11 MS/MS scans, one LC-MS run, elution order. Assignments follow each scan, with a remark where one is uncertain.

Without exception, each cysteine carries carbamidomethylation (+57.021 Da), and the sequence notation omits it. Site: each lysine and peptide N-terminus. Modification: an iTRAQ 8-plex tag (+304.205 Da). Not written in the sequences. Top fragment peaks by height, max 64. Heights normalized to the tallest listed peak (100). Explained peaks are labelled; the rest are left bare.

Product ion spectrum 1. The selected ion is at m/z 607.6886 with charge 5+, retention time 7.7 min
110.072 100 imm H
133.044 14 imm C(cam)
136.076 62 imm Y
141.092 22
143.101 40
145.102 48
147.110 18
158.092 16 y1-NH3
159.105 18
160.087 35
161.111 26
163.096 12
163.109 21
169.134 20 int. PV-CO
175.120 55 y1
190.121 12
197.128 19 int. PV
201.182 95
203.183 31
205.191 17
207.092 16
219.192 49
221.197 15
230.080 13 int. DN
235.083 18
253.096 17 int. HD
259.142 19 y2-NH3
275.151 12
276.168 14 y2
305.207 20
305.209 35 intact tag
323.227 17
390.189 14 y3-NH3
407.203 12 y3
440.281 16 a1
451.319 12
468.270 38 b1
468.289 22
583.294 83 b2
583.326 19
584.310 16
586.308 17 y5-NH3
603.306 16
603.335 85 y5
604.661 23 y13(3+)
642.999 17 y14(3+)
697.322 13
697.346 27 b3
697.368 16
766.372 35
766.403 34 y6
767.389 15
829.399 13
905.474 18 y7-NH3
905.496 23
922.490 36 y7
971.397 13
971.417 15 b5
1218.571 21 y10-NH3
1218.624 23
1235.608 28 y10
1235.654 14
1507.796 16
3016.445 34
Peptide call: YDNCNHDGSKPTDRYPVMTR
Conf.: high
Precursor error: -19.1 ppm; Protein's organism: Arachis hypogaea; Precursor neutral mass: 3033.407 Da

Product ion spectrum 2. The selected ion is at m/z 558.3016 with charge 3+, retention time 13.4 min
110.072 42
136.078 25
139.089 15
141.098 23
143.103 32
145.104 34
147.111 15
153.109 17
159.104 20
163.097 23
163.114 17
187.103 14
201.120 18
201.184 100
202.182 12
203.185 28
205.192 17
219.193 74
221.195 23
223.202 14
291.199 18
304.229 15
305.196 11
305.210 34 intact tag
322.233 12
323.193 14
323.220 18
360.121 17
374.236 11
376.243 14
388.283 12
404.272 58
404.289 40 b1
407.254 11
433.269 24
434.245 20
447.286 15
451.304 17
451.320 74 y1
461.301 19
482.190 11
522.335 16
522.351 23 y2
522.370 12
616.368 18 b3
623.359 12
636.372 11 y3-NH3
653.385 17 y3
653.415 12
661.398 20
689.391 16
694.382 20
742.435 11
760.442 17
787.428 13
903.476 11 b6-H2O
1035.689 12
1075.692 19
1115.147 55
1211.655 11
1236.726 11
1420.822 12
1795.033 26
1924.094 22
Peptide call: VPDM[Oxidation]ASVMAK
Conf.: fairly high
Precursor error: -19.1 ppm; Precursor neutral mass: 1671.883 Da

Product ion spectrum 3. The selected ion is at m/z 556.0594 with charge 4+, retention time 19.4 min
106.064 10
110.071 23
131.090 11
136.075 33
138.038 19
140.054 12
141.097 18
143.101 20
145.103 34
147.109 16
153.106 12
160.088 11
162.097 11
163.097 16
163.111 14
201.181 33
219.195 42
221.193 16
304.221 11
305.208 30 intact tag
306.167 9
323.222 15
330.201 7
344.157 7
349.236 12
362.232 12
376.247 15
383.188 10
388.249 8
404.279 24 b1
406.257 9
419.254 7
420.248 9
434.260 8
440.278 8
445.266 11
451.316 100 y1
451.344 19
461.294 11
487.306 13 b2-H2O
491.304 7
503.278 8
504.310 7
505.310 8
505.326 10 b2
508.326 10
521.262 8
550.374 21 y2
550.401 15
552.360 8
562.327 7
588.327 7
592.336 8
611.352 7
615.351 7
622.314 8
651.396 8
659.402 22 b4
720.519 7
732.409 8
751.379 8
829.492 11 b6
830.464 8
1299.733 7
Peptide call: VTPGLGVGGSDQEGIVK
Conf.: fairly high
Precursor error: -22.0 ppm; Precursor neutral mass: 2220.208 Da

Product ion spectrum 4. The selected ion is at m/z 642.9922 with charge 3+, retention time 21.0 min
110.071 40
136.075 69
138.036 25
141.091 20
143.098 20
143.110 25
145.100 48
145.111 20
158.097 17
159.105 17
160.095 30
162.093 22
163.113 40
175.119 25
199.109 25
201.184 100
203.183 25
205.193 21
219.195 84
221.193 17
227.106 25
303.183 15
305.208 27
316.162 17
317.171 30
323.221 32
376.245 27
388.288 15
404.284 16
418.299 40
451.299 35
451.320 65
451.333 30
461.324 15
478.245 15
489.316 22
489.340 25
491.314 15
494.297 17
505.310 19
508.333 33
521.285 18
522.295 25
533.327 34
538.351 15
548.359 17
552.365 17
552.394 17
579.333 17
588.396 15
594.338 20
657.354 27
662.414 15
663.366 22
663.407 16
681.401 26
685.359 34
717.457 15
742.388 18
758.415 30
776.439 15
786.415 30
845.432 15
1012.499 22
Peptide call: unassigned
Precursor neutral mass: 1925.955 Da

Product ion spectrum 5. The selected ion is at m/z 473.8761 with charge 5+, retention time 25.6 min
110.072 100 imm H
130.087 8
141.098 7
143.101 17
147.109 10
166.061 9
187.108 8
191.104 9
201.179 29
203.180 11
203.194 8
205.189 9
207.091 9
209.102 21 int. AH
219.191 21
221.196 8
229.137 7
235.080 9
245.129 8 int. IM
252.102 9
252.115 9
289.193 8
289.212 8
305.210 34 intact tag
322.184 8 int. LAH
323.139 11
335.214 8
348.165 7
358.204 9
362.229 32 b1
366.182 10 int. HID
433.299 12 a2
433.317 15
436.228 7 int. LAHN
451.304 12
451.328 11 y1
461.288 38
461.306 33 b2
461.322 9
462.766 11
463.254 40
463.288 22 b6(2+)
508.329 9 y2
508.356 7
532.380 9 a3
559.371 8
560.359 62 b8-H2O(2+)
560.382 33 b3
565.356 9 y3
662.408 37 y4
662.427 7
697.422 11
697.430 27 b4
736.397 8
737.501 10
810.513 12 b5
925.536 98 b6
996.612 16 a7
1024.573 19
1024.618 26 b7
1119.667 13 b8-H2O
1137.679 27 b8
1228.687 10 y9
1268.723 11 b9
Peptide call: GVVHIDVIMLAHNPGGK
Conf.: high
Precursor error: -5.1 ppm; Precursor neutral mass: 2364.344 Da

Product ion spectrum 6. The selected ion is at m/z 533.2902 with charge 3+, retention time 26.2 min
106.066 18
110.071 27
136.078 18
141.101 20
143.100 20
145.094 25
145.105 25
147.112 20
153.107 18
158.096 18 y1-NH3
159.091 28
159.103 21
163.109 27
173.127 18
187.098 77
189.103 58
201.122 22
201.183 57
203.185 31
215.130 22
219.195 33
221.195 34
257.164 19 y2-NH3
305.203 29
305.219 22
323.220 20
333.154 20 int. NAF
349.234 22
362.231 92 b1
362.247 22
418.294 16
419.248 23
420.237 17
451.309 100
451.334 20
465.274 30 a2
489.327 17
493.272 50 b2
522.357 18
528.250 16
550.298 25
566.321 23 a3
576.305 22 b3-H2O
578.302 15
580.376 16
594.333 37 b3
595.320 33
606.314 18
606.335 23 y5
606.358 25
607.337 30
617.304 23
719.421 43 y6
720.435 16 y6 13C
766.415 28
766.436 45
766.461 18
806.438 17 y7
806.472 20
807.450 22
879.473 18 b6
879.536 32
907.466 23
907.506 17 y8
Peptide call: GMTPTSINAFVR
Conf.: high
Precursor error: -7.1 ppm; Precursor neutral mass: 1596.849 Da

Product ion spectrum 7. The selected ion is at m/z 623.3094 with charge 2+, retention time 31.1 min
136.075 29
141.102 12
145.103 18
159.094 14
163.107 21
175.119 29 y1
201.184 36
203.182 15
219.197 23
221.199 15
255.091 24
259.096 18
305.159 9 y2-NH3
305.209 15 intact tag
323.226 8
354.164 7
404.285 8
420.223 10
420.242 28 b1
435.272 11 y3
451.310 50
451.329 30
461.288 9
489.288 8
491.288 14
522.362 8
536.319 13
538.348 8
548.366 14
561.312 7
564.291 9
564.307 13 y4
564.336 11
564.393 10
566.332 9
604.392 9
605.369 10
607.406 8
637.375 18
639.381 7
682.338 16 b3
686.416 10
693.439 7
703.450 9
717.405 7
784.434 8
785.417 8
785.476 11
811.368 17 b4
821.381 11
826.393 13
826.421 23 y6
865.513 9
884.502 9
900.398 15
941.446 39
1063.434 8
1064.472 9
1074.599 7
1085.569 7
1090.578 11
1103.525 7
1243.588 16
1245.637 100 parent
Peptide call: DFDEIFR
Conf.: fairly high
Precursor error: -24.2 ppm; Precursor neutral mass: 1244.604 Da

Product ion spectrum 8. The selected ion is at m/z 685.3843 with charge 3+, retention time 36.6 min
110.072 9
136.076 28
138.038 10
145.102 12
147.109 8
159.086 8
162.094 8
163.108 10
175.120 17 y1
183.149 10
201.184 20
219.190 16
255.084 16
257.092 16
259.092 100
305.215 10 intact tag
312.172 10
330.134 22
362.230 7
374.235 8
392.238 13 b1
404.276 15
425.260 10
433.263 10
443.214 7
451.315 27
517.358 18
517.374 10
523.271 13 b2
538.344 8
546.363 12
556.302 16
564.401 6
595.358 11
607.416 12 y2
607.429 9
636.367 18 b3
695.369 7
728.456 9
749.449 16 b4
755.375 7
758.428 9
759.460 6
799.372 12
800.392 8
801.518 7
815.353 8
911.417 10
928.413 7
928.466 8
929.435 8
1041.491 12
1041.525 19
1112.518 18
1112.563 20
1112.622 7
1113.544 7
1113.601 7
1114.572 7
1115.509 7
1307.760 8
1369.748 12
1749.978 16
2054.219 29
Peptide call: SMLLPLMIEDKR
Conf.: fairly high
Precursor error: -28.1 ppm; Protein's organism: Arachis hypogaea; Precursor neutral mass: 2053.131 Da

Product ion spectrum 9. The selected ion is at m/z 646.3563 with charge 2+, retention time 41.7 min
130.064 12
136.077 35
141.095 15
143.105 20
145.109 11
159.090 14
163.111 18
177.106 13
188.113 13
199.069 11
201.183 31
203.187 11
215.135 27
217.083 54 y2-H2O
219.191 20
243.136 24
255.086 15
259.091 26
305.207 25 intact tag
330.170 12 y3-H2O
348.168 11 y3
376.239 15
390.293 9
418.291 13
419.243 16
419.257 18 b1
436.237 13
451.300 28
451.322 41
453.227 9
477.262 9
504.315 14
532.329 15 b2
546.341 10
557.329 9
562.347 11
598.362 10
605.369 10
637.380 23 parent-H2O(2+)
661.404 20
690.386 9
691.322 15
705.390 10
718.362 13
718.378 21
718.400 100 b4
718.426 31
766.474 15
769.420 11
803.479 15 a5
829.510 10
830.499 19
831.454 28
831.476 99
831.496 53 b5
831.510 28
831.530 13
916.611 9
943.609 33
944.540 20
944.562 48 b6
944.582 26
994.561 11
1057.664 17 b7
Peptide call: NIDALLLES
Conf.: fairly high
Precursor error: -27.6 ppm; Precursor neutral mass: 1290.698 Da

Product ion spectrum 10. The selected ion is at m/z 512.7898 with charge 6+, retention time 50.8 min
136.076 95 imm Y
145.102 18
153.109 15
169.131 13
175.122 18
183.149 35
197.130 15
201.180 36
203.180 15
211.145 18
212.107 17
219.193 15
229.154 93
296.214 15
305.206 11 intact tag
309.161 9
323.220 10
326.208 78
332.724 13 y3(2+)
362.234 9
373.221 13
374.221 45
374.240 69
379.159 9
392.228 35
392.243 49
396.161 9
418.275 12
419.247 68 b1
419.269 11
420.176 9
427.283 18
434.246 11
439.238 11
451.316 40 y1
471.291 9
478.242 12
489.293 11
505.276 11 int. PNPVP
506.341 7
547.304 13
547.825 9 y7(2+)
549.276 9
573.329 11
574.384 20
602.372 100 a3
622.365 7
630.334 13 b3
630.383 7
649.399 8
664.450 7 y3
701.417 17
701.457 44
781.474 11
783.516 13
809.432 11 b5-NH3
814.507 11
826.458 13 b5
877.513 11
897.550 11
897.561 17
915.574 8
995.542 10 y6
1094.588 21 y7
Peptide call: NPNPVPIPLIDINYLVESDGRK
Conf.: fairly high
Precursor error: -10.6 ppm; Precursor neutral mass: 3070.695 Da

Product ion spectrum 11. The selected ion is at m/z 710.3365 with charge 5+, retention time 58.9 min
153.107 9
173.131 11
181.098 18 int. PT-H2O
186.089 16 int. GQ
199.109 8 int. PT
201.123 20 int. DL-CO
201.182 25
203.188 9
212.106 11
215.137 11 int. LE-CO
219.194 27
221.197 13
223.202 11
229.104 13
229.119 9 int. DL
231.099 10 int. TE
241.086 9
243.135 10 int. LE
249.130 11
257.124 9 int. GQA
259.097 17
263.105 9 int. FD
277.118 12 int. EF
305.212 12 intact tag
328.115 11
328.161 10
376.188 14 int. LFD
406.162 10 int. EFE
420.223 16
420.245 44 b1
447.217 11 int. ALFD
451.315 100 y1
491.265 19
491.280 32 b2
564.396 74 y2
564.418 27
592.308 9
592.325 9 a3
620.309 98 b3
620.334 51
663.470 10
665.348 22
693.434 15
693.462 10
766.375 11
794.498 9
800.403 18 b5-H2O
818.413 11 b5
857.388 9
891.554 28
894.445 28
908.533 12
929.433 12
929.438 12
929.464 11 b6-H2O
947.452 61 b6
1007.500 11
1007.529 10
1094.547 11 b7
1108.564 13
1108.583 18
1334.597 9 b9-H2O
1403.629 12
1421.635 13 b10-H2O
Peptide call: DAEPTEFEESVGQALFDLENTNQDLK
Conf.: fairly high
Precursor error: -28.2 ppm; Protein's organism: Arachis hypogaea; Precursor neutral mass: 3546.646 Da

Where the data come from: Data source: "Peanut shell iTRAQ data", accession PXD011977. Organism: Arachis hypogaea. Conditions of this sample: run type: fraction series; material: shell; extract: high-pH reversed-phase peptide fraction; itraq channels: mixed treatment conditions. Proteins were digested with trypsin. The spectra were recorded on TripleTOF 5600.